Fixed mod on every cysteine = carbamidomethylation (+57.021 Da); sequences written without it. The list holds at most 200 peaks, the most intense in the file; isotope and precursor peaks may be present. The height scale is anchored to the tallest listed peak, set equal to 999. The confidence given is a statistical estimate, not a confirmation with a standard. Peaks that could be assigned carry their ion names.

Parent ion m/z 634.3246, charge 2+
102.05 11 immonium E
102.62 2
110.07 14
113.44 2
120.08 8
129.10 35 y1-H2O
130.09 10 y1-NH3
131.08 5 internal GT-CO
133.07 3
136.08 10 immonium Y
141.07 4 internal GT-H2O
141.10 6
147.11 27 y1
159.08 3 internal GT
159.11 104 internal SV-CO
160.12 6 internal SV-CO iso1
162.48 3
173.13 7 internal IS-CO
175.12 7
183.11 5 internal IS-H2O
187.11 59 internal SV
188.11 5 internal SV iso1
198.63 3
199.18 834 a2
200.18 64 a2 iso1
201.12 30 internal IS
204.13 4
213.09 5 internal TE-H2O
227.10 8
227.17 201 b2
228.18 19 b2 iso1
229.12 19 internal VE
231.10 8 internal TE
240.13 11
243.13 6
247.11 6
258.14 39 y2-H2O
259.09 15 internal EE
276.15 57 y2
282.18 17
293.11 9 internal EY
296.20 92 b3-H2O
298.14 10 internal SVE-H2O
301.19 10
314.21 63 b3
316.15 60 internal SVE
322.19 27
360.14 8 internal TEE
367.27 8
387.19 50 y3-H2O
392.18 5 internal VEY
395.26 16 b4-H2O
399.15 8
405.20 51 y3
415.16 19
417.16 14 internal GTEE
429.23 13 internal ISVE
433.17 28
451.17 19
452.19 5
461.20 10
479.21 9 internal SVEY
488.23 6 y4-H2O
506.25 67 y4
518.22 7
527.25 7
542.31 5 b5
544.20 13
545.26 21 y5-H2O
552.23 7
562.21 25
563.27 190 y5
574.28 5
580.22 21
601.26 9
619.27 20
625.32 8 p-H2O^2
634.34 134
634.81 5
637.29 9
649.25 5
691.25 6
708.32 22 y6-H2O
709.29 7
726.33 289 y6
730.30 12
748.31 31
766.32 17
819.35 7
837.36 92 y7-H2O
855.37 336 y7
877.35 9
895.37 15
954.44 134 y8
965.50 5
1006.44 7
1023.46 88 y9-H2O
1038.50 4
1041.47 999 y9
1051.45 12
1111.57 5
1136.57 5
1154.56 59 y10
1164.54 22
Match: LISVEYGTEEK
Certainty: secure
Next best: -
Modified residues: none
Molecular formula: C56H90N12O21
Error: +0.2 ppm
Share of listed intensity explained: 87%
Bond coverage: 10 of 10
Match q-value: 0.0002
Precursor neutral mass: 1266.635 Da

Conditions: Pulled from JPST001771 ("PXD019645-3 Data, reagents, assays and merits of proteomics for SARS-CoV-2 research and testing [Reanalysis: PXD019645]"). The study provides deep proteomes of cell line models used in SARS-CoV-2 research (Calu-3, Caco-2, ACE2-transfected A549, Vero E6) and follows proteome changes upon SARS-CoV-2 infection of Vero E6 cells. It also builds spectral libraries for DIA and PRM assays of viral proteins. The protein sample was treated with trypsin for digestion. MS instrument: Orbitrap Fusion Lumos.